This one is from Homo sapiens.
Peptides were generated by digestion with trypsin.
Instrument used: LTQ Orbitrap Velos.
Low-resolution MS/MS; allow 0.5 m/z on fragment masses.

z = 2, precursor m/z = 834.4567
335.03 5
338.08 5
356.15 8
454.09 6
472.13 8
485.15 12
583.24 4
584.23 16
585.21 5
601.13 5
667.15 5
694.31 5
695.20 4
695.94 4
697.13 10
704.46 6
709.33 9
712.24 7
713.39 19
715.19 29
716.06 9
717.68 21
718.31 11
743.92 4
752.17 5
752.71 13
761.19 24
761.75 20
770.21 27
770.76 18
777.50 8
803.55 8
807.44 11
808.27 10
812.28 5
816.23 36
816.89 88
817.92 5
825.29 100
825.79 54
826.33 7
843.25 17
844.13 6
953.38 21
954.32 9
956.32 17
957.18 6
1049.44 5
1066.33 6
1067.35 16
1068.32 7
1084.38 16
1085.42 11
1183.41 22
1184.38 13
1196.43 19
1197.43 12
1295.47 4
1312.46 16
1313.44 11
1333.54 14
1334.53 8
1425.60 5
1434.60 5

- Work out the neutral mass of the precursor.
  1666.899 Da. Working: subtract the proton mass 1.00728 from the m/z, then multiply by 2.

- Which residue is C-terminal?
  Lysine (K)

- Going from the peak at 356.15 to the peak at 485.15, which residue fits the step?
  Spacing 129.00 -> glutamate (E), residue mass 129.04.

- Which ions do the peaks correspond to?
  715.19,y6
761.19,b14++
1183.41,y10
953.38,b9
717.68,b13++
1196.43,b11
713.39,y12++
843.25,y7
956.32,y8
584.23,b6
1067.35,b10 or y9-NH3
1084.38,y9
1312.46,y11
1333.54,b12
1184.38,y10 M+1
485.15,b5
1197.43,b11 M+1
1313.44,y11 M+1
1085.42,y9 M+1
697.13,y6-H2O
954.32,b9 M+1
716.06,y6 M+1
777.50,y13++
356.15,b4
1334.53,b12 M+1
472.13,y4
712.24,b7
844.13,y7 M+1
957.18,y8 M+1
454.09,y4-H2O
1066.33,y9-H2O
338.08,b4-H2O
667.15,b12++
585.21,b6 M+1
335.03,y3
1425.60,y12
1049.44,b10-H2O
601.13,y5
694.31,b7-H2O
1434.60,b13
1295.47,y11-NH3

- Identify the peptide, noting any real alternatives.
  GGKIEVQLKNEHTSK (confidence 99%)